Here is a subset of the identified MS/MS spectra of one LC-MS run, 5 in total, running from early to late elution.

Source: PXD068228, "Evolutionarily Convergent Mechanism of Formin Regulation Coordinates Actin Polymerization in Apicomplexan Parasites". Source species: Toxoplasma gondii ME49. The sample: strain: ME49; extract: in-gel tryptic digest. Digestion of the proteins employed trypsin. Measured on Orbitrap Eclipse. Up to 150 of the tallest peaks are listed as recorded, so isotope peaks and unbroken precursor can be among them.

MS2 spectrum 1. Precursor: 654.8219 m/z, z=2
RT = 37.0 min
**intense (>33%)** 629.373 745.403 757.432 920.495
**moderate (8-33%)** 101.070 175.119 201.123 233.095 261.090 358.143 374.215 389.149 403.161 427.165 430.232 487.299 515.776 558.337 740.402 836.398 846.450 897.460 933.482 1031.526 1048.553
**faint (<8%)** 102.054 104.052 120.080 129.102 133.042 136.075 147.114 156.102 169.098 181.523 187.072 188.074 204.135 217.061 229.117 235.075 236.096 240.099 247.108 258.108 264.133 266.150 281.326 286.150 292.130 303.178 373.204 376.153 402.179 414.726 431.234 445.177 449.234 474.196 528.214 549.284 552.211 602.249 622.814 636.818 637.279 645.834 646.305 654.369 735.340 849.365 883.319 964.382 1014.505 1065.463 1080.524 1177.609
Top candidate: MEQYQAALAQR [99%]
Ions assigned:
175.119,y1
303.178,y2
374.215,y3
487.299,y4
558.337,y5
629.373,y6
757.432,y7
920.495,y8
1048.553,y9
261.090,b2
389.149,b3
552.211,b4
286.150,y2-NH3
740.402,y7-NH3
1031.526,y9-NH3
233.095,a2
646.305,precursor-NH3++
240.099,int EQ-H2O
258.108,int EQ
264.133,int QY-CO
292.130,int QY
101.070,imm(Q)
102.054,imm(E)
104.052,imm(M)
136.075,imm(Y)

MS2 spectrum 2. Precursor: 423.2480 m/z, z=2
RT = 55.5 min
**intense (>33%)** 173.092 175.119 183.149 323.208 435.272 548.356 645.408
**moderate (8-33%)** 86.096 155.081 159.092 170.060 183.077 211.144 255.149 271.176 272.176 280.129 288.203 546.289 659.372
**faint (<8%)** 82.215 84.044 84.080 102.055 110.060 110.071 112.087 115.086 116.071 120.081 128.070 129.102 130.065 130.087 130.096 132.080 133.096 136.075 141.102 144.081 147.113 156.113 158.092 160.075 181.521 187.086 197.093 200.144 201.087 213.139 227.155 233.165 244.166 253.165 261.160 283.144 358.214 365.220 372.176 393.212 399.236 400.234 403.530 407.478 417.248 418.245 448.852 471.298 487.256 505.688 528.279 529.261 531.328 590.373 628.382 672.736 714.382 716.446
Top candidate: EAPLFLR [99%]
Ions assigned:
175.119,y1
288.203,y2
435.272,y3
548.356,y4
645.408,y5
323.208,y5++
716.446,y6
201.087,b2
158.092,y1-NH3
271.176,y2-NH3
418.245,y3-NH3
531.328,y4-NH3
628.382,y5-NH3
183.077,b2-H2O
280.129,b3-H2O
393.212,b4-H2O
102.055,a1
173.092,a2
183.149,int PL-CO
211.144,int PL
233.165,int LF-CO
261.160,int LF
358.214,int PLF
471.298,int PLFL
84.044,imm(E-H2O)
86.096,imm(L/I)
112.087,imm(R-NH3)
120.081,imm(F)

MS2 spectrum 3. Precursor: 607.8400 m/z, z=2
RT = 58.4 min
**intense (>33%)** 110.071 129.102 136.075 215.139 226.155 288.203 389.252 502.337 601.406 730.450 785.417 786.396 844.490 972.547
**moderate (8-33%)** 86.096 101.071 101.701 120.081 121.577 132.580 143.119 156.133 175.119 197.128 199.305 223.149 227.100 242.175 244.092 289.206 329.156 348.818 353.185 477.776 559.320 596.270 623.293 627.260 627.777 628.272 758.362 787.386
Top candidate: ELQNEVITLR [99%]
Ions assigned:
175.119,y1
288.203,y2
389.252,y3
502.337,y4
601.406,y5
730.450,y6
844.490,y7
972.547,y8
477.776,y8-H2O++
353.185,b3-H2O
596.270,b5-H2O
215.139,a2
244.092,int NE
86.096,imm(L/I)
101.071,imm(Q)
289.206,y2 iso1

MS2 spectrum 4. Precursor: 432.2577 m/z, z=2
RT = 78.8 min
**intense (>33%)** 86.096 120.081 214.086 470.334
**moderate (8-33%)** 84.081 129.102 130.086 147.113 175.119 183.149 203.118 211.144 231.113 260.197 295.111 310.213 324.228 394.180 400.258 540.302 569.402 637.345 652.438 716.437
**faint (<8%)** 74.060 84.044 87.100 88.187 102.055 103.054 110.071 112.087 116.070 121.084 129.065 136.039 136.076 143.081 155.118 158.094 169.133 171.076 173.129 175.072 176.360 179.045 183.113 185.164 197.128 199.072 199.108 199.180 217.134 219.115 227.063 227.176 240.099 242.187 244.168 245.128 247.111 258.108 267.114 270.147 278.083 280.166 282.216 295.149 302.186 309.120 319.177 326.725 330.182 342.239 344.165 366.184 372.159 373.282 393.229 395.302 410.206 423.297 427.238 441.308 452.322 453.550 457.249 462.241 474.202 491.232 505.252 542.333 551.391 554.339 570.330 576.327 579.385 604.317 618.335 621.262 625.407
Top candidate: FM(+15.99)VPLLK [99%]
Ions assigned:
147.113,y1
260.197,y2
373.282,y3
470.334,y4
569.402,y5
716.437,y6
295.111,b2
394.180,b3
491.232,b4
604.317,b5
129.102,y1-H2O
130.086,y1-NH3
242.187,y2-H2O
452.322,y4-H2O
652.438,y6-CH4SO
231.113,b2-CH4SO
330.182,b3-CH4SO
427.238,b4-CH4SO
267.114,a2
366.184,a3
400.258,precursor-CH4SO++
169.133,int VP-CO
183.149,int PL-CO
197.128,int VP
199.180,int LL-CO
211.144,int PL
219.115,int M(+15.99)V-CO
227.176,int LL
247.111,int M(+15.99)V
310.213,int VPL
324.228,int PLL
344.165,int M(+15.99)VP
423.297,int VPLL
457.249,int M(+15.99)VPL
84.081,imm(K-NH3)
86.096,imm(L/I)
120.081,imm(F)
87.100,imm(L/I) iso1
121.084,imm(F) iso1

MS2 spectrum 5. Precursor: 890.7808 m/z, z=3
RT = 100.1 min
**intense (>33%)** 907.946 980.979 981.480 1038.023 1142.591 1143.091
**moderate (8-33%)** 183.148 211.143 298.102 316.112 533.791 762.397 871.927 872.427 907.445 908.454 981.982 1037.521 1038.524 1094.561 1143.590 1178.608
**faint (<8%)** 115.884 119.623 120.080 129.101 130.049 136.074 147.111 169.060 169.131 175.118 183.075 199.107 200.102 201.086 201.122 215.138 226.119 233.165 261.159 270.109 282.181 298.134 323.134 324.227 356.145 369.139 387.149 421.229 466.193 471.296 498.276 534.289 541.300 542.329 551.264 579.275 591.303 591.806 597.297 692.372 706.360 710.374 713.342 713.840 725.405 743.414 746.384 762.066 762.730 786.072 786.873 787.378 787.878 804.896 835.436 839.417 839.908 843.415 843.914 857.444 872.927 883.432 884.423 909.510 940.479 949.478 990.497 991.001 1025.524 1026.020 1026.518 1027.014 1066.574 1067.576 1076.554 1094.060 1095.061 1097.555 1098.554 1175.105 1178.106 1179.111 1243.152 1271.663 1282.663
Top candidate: EGEAPLLFAGLFEDDASPGGRPPATR [99%]
Ions assigned:
175.118,y1
498.276,y10++
1066.574,y11
533.791,y11++
591.303,y12++
713.342,y14++
786.873,y15++
843.415,y16++
871.927,y17++
907.445,y18++
980.979,y19++
1037.521,y20++
1094.060,y21++
1142.591,y22++
1178.106,y23++
316.112,b3
387.149,b4
597.297,b6
710.374,b7
857.444,b8
169.060,b2-H2O
298.102,b3-H2O
369.139,b4-H2O
466.193,b5-H2O
579.275,b6-H2O
692.372,b7-H2O
839.417,b8-H2O
282.181,int APL
324.227,int PLL
471.296,int PLLF
120.080,imm(F)
534.289,y11++ iso1
591.806,y12++ iso1
713.840,y14++ iso1
787.378,y15++ iso1
787.878,y15++ iso2
843.914,y16++ iso1
872.427,y17++ iso1
872.927,y17++ iso2
907.946,y18++ iso1
908.454,y18++ iso2
981.480,y19++ iso1
981.982,y19++ iso2
1038.023,y20++ iso1
1038.524,y20++ iso2
1067.576,y11 iso1
1094.561,y21++ iso1
1095.061,y21++ iso2
1143.091,y22++ iso1
1143.590,y22++ iso2